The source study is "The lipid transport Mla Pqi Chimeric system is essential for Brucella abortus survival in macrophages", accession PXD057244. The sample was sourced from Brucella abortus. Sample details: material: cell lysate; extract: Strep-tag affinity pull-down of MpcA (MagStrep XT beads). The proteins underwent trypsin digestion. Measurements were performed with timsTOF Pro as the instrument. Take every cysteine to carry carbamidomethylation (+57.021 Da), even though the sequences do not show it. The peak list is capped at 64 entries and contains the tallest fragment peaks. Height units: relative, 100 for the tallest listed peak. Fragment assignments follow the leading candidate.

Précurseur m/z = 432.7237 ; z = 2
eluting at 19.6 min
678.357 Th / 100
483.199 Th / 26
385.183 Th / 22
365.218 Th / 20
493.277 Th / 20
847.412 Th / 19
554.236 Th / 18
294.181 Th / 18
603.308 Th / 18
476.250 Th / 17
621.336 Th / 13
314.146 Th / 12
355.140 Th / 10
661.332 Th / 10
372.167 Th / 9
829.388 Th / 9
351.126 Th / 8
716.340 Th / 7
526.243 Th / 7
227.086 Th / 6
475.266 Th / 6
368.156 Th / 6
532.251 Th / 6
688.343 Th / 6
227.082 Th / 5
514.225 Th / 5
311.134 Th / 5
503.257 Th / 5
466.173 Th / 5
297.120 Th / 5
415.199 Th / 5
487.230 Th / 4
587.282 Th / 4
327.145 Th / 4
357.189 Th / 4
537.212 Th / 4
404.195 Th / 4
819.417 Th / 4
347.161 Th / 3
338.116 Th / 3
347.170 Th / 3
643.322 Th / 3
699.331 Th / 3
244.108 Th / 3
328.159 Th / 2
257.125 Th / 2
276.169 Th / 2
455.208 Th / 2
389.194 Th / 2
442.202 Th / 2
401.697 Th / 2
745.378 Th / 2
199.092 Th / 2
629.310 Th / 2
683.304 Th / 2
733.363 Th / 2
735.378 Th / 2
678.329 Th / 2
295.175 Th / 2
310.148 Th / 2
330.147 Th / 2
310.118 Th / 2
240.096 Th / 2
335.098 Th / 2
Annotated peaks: 678.357 y6, 483.199 b4-17, 385.183 int(GQQA), 365.218 y3, 493.277 y4, 554.236 b5-17, 294.181 y2, 476.250 y4-17, 621.336 y5, 314.146 int(GQQ), 355.140 b3-17, 661.332 y6-17, 372.167 b3, 475.266 y4-18, 347.170 int(QAF), 244.108 b2, 328.159 int(QQA), 257.125 int(QQ), 276.169 y2-18
Interpretation: WGQQAFK - 0.99
Calculated mass: 863.4290 Da; Mass error: +4.5 ppm; Intensity explained: 61%; Precursor neutral mass: 863.433 Da; Residues whose order the peaks leave open: F6-K7